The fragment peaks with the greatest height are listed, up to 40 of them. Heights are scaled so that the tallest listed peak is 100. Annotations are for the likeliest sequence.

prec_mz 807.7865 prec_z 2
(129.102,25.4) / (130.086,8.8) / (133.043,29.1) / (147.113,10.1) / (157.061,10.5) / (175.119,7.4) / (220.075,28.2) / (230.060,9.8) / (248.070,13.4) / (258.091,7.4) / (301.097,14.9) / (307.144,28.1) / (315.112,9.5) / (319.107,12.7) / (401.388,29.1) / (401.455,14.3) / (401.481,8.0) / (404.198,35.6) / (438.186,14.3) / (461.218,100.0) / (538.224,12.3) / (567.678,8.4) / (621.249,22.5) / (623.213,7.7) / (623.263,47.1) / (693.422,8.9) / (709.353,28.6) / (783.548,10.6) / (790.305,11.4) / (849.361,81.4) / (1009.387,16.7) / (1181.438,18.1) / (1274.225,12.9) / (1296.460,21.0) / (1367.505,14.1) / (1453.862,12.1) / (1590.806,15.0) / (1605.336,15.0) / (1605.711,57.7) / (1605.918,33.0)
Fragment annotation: 147.113 y1 +K | 307.144 y2 +C[+57.0215] | 438.186 y3 +M | 623.263 y5 +GQ | 849.361 y7 +PE | 1009.387 y8 +C[+57.0215] | 1181.438 y10 +GD | 1296.460 y11 +D | 1367.505 y12 +A | 248.070 b2 +C[+57.0215]S | 319.107 b3 +A | 129.102 y1-H2O | 130.086 y1-NH3 | 230.060 b2-H2O | 301.097 b3-H2O | 133.043 a1 | 220.075 a2 | 258.091 int C[+57.0215]P
Leading candidate: C[+57.0215]SADGDC[+57.0215]PEGQMC[+57.0215]K
How sure: confident, 99%
Mods: carbamidomethylation on C1, carbamidomethylation on C7 and carbamidomethylation on C13
Chemical formula: C59H95N19O26S4
Monoisotopic mass: 1613.5578 Da
Error: +0.4 ppm
Share of listed intensity explained: 46%
From protein: Putative DNA double-strand break repair rad50 ATPase (A0A3Q0KLU0)
Protein's organism: Schistosoma mansoni

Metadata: The sample was sourced from Schistosoma mansoni. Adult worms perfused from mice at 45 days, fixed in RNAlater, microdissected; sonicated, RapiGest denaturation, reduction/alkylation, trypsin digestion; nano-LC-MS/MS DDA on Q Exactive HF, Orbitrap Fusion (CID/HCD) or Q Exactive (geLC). The sample: material: esophageal fragment; time: adult, 45 days after mouse infection. Cleavage enzyme: trypsin.